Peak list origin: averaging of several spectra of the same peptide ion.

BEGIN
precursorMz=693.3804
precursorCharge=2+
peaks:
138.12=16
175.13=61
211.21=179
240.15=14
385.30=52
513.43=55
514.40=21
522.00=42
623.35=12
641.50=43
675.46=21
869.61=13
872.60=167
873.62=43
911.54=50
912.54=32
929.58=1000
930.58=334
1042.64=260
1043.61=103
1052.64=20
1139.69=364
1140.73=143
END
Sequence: FVPLGSGSQQLPR
Assignment confidence: 99%
Formula: C62H100N18O18; Matched intensity: 88%
Peak annotations:
929.58: y9
1139.69: y11
930.58: y9 M+1
1042.64: y10
872.60: y8
1140.73: y11 M+1
1043.61: y10 M+1
175.13: y1
513.43: y4
385.30: y3
911.54: y9-18
641.50: y5
522.00: y10(2+)
514.40: b5

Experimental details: The sample was taken from Zea mays. Fragmentation: HCD. Fragments were measured at unit resolution, so match them within 0.5 m/z.